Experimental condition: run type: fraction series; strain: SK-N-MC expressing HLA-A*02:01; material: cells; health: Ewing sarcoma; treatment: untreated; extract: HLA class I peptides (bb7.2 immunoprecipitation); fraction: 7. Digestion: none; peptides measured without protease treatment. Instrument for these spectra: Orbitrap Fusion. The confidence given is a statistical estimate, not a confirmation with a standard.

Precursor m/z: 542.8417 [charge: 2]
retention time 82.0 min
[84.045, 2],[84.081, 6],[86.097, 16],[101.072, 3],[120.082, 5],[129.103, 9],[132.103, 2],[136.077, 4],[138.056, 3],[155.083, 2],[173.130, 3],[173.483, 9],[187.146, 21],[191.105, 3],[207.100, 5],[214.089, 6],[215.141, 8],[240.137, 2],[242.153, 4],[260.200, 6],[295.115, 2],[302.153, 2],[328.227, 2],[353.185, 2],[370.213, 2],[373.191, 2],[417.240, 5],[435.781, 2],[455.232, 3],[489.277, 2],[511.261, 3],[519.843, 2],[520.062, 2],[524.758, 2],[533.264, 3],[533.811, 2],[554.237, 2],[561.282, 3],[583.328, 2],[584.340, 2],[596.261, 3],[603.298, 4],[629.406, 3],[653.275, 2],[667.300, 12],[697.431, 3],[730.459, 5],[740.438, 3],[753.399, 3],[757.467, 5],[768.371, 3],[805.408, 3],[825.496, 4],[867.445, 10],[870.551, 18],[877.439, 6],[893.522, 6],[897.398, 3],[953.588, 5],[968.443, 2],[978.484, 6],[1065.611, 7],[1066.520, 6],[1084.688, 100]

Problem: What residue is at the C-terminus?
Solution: L/I, leucine or isoleucine.

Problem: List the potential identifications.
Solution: TLLQQLQKL [very high, 99%]

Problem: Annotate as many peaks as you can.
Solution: 1084.688 is precursor+, 187.146 is a2+, 870.551 is y7+, 86.097 is L/I immonium, 215.141 is b2+, 260.200 is y2+, 84.081 is K-NH3 immonium, 757.467 is y6+, 953.588 is b8+, 825.496 is b7+, 629.406 is y5+, 101.072 is Q immonium, 740.438 is y6-NH3+, 697.431 is b6+, 370.213 is int(LQQ), 84.045 is Q-NH3 immonium, 435.781 is y7++, 328.227 is b3+, 132.103 is y1+
Another precursor seems to contribute: FM[Oxidation]PGFAPLTS, 2+, precursor 542.26. Ions: 207.100 is y2+, 295.115 is b2+, 417.240 is y4+, 596.261 is b5+, 667.300 is b6+, 877.439 is b8+, 978.484 is b9+